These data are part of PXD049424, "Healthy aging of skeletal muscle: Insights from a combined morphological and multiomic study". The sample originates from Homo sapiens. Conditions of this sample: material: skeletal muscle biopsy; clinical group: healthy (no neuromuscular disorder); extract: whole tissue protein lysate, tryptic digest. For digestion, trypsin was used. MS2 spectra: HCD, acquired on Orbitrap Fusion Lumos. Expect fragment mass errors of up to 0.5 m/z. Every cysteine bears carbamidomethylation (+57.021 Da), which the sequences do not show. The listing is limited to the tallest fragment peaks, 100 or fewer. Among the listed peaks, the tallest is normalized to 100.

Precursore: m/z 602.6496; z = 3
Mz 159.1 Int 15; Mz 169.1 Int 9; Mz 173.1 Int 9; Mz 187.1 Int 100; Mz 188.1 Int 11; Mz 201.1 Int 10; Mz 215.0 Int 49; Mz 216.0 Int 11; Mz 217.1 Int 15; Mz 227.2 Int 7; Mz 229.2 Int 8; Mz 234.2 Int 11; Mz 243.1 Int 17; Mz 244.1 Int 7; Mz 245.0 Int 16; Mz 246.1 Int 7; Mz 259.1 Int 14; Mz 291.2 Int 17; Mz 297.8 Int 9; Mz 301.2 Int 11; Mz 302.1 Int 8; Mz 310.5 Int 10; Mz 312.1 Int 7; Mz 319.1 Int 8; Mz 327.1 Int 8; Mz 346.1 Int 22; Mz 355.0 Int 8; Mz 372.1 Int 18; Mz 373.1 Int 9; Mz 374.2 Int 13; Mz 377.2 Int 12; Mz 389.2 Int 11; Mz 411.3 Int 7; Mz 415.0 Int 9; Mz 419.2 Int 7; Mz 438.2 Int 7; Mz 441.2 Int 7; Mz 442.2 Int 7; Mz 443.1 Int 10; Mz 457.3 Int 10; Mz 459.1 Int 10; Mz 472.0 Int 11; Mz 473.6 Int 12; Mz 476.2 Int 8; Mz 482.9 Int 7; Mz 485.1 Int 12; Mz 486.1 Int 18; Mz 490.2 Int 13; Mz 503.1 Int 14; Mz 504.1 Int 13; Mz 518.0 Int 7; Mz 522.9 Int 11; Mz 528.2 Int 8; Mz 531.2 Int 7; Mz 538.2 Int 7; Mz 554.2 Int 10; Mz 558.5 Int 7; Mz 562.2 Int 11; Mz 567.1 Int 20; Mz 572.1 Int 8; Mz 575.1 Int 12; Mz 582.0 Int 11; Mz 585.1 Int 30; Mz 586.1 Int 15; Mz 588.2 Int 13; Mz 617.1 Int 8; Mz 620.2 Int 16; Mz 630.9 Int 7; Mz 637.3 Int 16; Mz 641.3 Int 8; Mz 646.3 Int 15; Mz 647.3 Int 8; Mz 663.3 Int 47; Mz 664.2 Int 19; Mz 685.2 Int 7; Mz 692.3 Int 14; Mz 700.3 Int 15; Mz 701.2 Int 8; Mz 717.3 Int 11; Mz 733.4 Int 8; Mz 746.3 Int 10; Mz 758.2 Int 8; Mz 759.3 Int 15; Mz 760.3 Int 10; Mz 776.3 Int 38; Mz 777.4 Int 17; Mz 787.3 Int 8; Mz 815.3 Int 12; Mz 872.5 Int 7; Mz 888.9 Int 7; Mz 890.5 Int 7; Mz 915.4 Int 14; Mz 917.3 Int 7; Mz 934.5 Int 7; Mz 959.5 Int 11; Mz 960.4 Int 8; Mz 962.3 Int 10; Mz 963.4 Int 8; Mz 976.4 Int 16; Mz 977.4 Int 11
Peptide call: DVMLEELSLLTNR(+0.98)GSK
Match confidence: 0.95
Other candidates: none
Elemental formula: C76H132N20O28S
Monoisotopic mass: 1804.9241 Da
Explained intensity: 34%
Cleavages seen: 11 of 15
Species: Homo sapiens
Measured neutral mass: 1804.927 Da
Residues the ladder does not order: D1-V2, L4-E5, N12-R13, S15-K16
Peaks accounted for:
187.1 → a2
215.0 → b2
234.2 → y2
291.2 → y3
346.1 → b3
441.2 → b4-H2O
459.1 → b4 or b8++
562.2 → y5
588.2 → b5
646.3 → y6-NH3
647.3 → y6-NH3 iso1
663.3 → y6
664.2 → y6 iso1
717.3 → b6
776.3 → y7
777.4 → y7 iso1
917.3 → b8
976.4 → y9
977.4 → y9 iso1